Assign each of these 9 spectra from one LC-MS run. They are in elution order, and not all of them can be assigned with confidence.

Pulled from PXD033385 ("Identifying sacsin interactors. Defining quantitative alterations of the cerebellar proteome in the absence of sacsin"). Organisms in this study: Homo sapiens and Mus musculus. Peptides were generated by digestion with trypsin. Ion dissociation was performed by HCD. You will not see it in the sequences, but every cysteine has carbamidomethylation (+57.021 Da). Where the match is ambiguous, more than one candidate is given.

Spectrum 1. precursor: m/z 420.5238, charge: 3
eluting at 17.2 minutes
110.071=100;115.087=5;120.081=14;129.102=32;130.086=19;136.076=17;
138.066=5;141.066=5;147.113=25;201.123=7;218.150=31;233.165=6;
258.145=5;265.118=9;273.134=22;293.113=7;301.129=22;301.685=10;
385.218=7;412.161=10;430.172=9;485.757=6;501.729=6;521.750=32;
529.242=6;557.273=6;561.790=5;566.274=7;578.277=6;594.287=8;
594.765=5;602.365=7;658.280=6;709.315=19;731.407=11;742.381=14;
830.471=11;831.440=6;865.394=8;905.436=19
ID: ADAHSMELEEK
Certainty: 0.90
Next best: none found
Elemental formula: C51H82N14O21S
Intensity explained: 36%
From protein: Secretogranin-1 (Chgb, P16014)
Residues: 216-226
Protein's organism: Mus musculus
Neutral mass: 1258.550 Da
What each peak is:
- 110.071: H immonium
- 129.102: y1-H2O
- 130.086: y1-NH3
- 147.113: y1
- 258.145: y2-H2O
- 501.729: y8++
- 594.765: y10++
- 865.394: y7

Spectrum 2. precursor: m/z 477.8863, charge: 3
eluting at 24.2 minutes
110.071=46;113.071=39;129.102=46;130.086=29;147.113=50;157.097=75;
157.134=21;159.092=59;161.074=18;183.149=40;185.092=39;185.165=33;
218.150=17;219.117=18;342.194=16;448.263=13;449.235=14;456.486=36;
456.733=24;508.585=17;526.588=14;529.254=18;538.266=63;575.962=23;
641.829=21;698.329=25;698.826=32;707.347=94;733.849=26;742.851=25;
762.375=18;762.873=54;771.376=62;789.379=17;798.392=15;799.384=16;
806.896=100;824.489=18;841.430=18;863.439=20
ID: GMWSEGNGSHTIR
Certainty: 0.60
Next best: none found
Neutral mass: 1430.637 Da
What each peak is:
- 110.071: H immonium
- 159.092: W immonium
- 161.074: a2
- 529.254: y10++
- 841.430: y8

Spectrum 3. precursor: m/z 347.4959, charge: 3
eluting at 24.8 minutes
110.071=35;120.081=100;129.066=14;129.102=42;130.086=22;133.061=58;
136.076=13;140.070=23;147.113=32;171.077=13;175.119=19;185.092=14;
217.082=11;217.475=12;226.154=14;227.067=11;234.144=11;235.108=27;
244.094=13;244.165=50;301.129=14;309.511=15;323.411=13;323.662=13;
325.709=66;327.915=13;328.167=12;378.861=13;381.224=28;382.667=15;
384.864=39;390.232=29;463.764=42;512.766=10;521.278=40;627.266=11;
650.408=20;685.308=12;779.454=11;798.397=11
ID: LYHMMMSK
Certainty: 0.90
Next best: none found
Elemental formula: C45H73N11O11S3
Intensity explained: 19%
From protein: Phosphatidylinositol 3,4,5-trisphosphate-dependent Rac exchanger 1 protein (Prex1, Q69ZK0)
Residues: 411-418
Protein's organism: Mus musculus
Neutral mass: 1039.466 Da
What each peak is:
- 110.071: H immonium
- 129.102: y1-H2O
- 130.086: y1-NH3
- 136.076: Y immonium
- 147.113: y1
- 234.144: y2
- 382.667: y6++
- 627.266: y5

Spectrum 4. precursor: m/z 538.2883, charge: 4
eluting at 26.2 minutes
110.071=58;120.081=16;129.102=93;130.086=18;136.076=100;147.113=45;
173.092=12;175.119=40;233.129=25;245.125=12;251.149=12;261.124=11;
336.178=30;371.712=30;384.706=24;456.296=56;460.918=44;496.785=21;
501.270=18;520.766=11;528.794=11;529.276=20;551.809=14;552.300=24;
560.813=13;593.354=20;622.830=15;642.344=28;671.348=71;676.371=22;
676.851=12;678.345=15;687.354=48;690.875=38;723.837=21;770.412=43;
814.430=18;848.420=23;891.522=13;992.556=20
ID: KREAADVPYQTGQLHPAIR
Certainty: 0.90
Next best: none found
Elemental formula: C94H152N30O28
Intensity explained: 58%
From protein: Receptor-type tyrosine-protein phosphatase mu (Ptprm, P28828)
Residues: 863-881
Protein's organism: Mus musculus
Neutral mass: 2149.124 Da
What each peak is:
- 110.071: H immonium
- 136.076: Y immonium
- 175.119: y1
- 233.129: internal PY-CO
- 251.149: internal LH
- 261.124: internal PY
- 336.178: b6++
- 456.296: y4
- 460.918: y12+++
- 496.785: y9++
- 551.809: y10-H2O++
- 552.300: y10-NH3++
- 560.813: y10++
- 593.354: y5
- 642.344: y11++
- 671.348: b6
- 690.875: y12++
- 770.412: b7
- 891.522: y8
- 992.556: y9

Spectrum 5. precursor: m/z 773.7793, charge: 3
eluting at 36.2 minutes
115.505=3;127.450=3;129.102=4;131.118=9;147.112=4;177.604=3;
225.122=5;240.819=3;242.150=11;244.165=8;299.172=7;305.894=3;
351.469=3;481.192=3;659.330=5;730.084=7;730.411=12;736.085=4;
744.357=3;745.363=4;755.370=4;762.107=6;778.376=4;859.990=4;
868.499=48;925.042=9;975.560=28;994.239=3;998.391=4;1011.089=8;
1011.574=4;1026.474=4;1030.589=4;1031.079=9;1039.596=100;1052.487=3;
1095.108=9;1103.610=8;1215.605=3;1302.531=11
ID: IQGATIPINQARPNRNLTLTK
Certainty: 0.90
Next best: none found
Elemental formula: C100H175N33O30
Intensity explained: 69%
From protein: Cytosolic 10-formyltetrahydrofolate dehydrogenase (Aldh1l1, Q8R0Y6)
Residues: 540-560
Protein's organism: Mus musculus
Neutral mass: 2318.316 Da
What each peak is:
- 129.102: y1-H2O
- 147.112: y1
- 225.122: b2-NH3
- 242.150: b2
- 299.172: b3
- 736.085: y20+++
- 859.990: y15-NH3++
- 868.499: y15++
- 925.042: y16++
- 975.560: y17++
- 1011.089: y18++
- 1030.589: y19-H2O++
- 1031.079: y19-NH3++
- 1039.596: y19++
- 1095.108: y20-NH3++
- 1103.610: y20++

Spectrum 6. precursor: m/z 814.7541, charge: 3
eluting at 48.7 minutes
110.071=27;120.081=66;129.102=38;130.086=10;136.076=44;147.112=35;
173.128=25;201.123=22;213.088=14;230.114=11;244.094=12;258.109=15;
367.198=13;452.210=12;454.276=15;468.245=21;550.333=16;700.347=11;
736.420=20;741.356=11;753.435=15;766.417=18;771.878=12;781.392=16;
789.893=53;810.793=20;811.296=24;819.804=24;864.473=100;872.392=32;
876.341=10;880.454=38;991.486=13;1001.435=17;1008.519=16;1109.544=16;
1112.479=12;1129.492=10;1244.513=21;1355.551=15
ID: SIVIHWQPPSSTTQNGQITGYK
Certainty: 0.99
Next best: none found
Elemental formula: C109H168N30O34
Intensity explained: 61%
From protein: Neogenin (Neo1, P97798)
Residues: 680-701
Protein's organism: Mus musculus
Neutral mass: 2441.240 Da
What each peak is:
- 110.071: H immonium
- 129.102: y1-H2O
- 130.086: y1-NH3
- 136.076: Y immonium
- 147.112: y1
- 173.128: a2
- 201.123: b2
- 230.114: internal TQ
- 367.198: y3
- 468.245: y4
- 550.333: b5
- 736.420: b6
- 741.356: y14++
- 766.417: y7
- 781.392: y15-NH3++
- 789.893: y15++
- 864.473: b7
- 880.454: y8
- 991.486: y9-NH3
- 1008.519: y9
- 1109.544: y10

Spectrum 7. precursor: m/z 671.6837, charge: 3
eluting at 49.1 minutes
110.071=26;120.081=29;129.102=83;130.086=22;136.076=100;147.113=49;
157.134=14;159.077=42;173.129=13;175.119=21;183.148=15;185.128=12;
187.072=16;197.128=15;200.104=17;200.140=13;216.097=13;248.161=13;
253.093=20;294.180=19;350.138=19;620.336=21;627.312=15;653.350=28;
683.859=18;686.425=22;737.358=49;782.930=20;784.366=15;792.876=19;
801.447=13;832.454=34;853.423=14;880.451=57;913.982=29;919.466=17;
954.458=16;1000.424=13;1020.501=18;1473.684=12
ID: DAYVSRLNTIYQNNLTK
Certainty: 0.99
Next best: none found
Elemental formula: C88H141N25O29
Intensity explained: 53%
From protein: Glutathione reductase, mitochondrial (Gsr, P47791)
Residues: 126-142
Protein's organism: Mus musculus
Neutral mass: 2012.029 Da
What each peak is:
- 129.102: y1-H2O
- 130.086: y1-NH3
- 136.076: Y immonium
- 147.113: y1
- 159.077: a2
- 187.072: b2
- 216.097: internal NT
- 248.161: y2
- 350.138: b3
- 782.930: y13++
- 832.454: y14++
- 880.451: y7
- 913.982: y15++
- 919.466: b8
- 1020.501: b9

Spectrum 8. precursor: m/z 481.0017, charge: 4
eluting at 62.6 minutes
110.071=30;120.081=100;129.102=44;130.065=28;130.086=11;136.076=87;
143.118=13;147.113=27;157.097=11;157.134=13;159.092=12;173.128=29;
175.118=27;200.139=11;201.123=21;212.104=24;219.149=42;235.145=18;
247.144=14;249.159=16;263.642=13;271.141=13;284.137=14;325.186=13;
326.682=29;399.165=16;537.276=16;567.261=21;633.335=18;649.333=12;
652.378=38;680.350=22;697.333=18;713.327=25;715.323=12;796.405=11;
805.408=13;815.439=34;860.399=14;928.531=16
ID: VGNPWDPNILYGPLHTK
Certainty: 0.90
Next best: none found
Elemental formula: C90H133N23O24
Intensity explained: 37%
From protein: Alpha-aminoadipic semialdehyde dehydrogenase (Aldh7a1, Q9DBF1)
Residues: 359-375
Protein's organism: Mus musculus
Neutral mass: 1919.978 Da
What each peak is:
- 110.071: H immonium
- 129.102: a2
- 130.086: y1-NH3
- 136.076: Y immonium
- 147.113: y1
- 157.097: b2
- 159.092: W immonium
- 271.141: b3
- 325.186: internal PNI
- 399.165: internal PWD
- 652.378: y6
- 815.439: y7
- 928.531: y8

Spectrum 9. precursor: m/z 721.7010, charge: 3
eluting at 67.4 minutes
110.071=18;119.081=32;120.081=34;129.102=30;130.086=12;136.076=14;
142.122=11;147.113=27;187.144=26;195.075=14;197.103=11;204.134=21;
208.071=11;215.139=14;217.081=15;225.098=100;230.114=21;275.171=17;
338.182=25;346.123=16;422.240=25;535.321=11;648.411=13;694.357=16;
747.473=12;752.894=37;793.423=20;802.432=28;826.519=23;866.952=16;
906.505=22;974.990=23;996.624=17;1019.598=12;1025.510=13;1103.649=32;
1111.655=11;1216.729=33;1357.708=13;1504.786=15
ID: LTSEEVFDMDGIPRVDVLK
Certainty: 0.99
Next best: none found
Elemental formula: C95H155N23O32S
Intensity explained: 44%
From protein: Serine/threonine-protein phosphatase 2B catalytic subunit beta isoform (Ppp3cb, P48453)
Residues: 38-56
Protein's organism: Mus musculus
Neutral mass: 2162.081 Da
What each peak is:
- 120.081: F immonium
- 129.102: y1-H2O
- 130.086: y1-NH3
- 147.113: y1
- 187.144: a2
- 215.139: b2
- 346.123: internal SEE
- 752.894: y13++
- 793.423: y14-H2O++
- 802.432: y14++
- 826.519: y7
- 866.952: y15++
- 974.990: y17++
- 996.624: y9
- 1025.510: y18++
- 1111.655: y10
- 1357.708: y12
- 1504.786: y13
Likely co-fragmented peptide: SHIDQLVLIFAGK/2 at m/z 720.91, with y2 204.134, b2 225.098, y3 275.171, b3 338.182, y4 422.240, y5 535.321, y6 648.411, b6 694.357, y7 747.473, b8 906.505, y10 1103.649, y11 1216.729